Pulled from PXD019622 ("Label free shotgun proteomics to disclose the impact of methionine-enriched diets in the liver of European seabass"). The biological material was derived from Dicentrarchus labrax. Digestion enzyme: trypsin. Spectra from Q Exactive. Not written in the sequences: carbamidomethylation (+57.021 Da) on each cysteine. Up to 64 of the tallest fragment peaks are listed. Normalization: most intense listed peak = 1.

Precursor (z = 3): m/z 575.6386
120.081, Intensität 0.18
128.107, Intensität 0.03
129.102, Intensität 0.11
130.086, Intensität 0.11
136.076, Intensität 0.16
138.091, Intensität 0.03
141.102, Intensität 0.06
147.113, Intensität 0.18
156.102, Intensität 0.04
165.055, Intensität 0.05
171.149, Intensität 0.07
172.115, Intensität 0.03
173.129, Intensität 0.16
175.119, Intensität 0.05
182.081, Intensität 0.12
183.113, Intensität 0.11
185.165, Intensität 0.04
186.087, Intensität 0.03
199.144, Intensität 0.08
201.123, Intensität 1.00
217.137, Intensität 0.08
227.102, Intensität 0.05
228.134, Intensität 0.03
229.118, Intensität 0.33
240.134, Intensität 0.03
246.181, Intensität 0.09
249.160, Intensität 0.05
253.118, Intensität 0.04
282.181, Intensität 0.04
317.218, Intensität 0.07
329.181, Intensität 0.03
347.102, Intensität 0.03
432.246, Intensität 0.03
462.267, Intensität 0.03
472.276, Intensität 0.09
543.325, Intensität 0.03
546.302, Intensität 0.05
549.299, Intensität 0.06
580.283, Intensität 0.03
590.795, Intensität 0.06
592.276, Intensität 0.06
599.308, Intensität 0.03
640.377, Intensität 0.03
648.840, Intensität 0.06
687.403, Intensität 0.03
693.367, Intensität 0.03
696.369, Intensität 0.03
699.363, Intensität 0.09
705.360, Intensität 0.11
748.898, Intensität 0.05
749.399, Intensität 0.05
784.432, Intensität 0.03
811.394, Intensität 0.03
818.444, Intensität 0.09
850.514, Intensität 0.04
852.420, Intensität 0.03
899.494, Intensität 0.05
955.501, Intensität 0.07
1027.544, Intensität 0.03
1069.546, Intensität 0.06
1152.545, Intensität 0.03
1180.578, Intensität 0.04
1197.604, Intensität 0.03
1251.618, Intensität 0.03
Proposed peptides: unidentified
Measured neutral mass: 1723.894 Da